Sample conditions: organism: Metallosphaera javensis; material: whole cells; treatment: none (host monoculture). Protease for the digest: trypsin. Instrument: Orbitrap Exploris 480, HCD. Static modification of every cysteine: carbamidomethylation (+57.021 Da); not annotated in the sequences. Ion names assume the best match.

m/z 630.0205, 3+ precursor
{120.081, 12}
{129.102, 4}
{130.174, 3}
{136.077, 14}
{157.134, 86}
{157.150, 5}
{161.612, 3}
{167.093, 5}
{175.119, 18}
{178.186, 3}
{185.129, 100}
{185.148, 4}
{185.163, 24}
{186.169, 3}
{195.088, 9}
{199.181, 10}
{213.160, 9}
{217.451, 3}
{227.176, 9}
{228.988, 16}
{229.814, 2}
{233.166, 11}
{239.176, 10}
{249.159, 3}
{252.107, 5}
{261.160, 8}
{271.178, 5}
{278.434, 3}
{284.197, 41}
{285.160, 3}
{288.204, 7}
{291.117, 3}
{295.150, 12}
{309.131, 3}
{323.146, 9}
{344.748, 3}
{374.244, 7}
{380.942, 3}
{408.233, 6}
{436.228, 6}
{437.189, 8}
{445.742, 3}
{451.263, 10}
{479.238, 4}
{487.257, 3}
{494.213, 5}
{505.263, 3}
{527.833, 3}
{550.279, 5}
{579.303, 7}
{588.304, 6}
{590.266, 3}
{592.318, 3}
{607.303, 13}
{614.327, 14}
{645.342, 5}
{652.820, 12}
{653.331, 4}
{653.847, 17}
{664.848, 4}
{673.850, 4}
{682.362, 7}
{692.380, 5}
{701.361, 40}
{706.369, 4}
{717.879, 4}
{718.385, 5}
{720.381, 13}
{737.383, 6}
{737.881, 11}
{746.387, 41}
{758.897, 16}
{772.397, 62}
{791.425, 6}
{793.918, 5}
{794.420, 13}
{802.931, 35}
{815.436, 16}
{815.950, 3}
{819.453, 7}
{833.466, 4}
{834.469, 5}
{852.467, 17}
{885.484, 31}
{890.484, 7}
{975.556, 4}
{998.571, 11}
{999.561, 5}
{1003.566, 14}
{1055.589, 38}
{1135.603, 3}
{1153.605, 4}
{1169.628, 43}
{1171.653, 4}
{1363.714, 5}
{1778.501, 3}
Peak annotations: 136.08 immonium Y | 157.13 a2 | 167.09 int(GH-CO) | 175.12 y1 | 185.13 b2 | 185.16 int(LV-CO) | 195.09 int(GH) | 199.18 int(LI-CO) | 213.16 int(LV) | 227.18 int(LI) | 252.11 int(HN) | 271.18 y2-NH3 | 284.20 b3 | 288.20 y2 | 309.13 int(GHN) | 323.15 int(GAGH) | 408.23 b9-H2O++ | 445.74 b10++ | 451.26 y3 | 614.33 y4 | 645.34 y11-NH3++ | 653.85 y11++ | 673.85 y12-NH3++ | 682.36 y12++ | 701.36 y5 | 717.88 y13++ | 718.39 y13++ M+1 | 737.38 y14-H2O++ | 737.88 y14-NH3++ | 746.39 y14++ | 772.40 y6 | 793.92 y15-H2O++ | 794.42 y15-NH3++ | 802.93 y15++ | 833.47 b9 | 852.47 y16++ | 885.48 y7 | 890.48 b10 | 998.57 y8 | 1003.57 b11 | 1055.59 y9 | 1169.63 y10 | 1363.71 y12
Suggested sequence: ALVIGAGHNGLIASYYLR
Estimated probability: 99%
Alternative assignments: nothing close
PTMs: none
Monoisotopic mass: 1887.0367 Da
Precursor mass error: +1.6 ppm
Share of listed intensity explained: 72%
Bond coverage: 16 of 17
Neutral mass: 1887.040 Da
Residues whose order the peaks leave open: A1-L2